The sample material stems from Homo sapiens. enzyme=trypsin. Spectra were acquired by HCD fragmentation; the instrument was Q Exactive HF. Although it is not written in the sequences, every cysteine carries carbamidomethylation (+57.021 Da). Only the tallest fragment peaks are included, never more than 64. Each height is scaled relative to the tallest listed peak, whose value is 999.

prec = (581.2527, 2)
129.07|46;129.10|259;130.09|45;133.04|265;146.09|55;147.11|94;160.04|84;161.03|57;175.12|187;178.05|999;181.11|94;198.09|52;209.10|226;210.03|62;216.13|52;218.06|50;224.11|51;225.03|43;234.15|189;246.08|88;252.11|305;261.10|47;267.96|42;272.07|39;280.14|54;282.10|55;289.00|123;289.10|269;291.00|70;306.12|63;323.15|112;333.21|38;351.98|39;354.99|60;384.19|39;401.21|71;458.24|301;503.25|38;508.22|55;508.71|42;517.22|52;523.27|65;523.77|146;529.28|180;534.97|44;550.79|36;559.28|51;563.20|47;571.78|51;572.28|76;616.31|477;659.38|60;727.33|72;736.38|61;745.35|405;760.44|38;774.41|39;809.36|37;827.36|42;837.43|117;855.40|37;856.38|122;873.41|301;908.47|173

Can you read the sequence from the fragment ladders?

Precursor m/z 581.2527 at 2+ works out to 1160.491 Da neutral mass.

y ladder as read from the C-terminus, with water plus a proton (19.018) as the base:
y1 175.12: +156.10 = R
y3 401.21: +226.09 = a gap that may be E + P (this step gives no order)
y4 458.24: +57.03 = G
y5 529.28: +71.04 = A
y6 616.31: +87.03 = S
y7 745.35: +129.04 = E
y8 873.41: +128.06 = Q
Remainder from the last y ion to MH+: 288.09 = a gap that may be C(+57.02) + Q (this step gives no order)

With a proton (1.007) as the starting point, the b ladder from the N-terminus reads:
b ion 129.07: +128.06 = a gap that may be Q, or A + G (this step gives no order)
b ion 289.10: +160.03 = C(+57.02)

Putting the steps together: <gap 128.06>CQESAG<gap 226.09>R. This is not a full sequence.

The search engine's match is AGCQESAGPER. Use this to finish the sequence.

128.06 Da is AG, whose residues add up to 128.059.
226.09 Da is PE, whose residues add up to 226.095.
Its calculated mass is 1160.488 Da, and the precursor gives 1160.491.

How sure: 99%
Fragment annotation:
129.07 b2
133.04 immonium C(cam)
175.12 y1
261.10 a3
289.10 b3
384.19 y3-NH3
401.21 y3
458.24 y4
508.71 y9-NH3++
517.22 y9++
529.28 y5
616.31 y6
727.33 y7-H2O
745.35 y7
855.40 y8-H2O
856.38 y8-NH3
873.41 y8